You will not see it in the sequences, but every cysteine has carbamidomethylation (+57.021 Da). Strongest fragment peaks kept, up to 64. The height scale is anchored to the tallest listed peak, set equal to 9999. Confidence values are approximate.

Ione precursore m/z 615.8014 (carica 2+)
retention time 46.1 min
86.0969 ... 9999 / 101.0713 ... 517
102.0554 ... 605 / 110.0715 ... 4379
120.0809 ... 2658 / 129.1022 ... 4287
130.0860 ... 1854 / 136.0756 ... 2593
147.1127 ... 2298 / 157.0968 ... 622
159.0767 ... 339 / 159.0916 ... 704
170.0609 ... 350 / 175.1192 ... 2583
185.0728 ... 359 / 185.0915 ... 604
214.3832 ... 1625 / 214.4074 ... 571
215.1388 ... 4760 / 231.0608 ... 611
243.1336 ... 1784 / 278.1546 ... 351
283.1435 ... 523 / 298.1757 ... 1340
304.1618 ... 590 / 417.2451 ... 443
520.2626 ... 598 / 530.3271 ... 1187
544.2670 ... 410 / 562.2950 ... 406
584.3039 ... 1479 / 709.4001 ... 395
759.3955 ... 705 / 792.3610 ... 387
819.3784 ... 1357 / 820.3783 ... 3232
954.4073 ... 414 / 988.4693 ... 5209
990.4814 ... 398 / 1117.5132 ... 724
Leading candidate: LEGGDNDLLER [99%]
Calculated mass: 1229.5888 Da
Explained intensity: 44%
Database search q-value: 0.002
Precursor neutral mass: 1229.588 Da
Order taken from the database: G3-D5, N6-D7
Peak labels: 86.0969 -> imm. L/I, 102.0554 -> imm. E, 175.1192 -> y1, 215.1388 -> a2, 243.1336 -> b2, 304.1618 -> y2, 417.2451 -> y3, 530.3271 -> y4, 759.3955 -> y6, 988.4693 -> y9, 1117.5132 -> y10

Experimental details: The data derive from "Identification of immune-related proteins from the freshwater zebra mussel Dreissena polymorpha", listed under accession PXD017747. Sample source (organism): Dreissena polymorpha. The digesting enzyme was trypsin. The instrument was Q Exactive HF.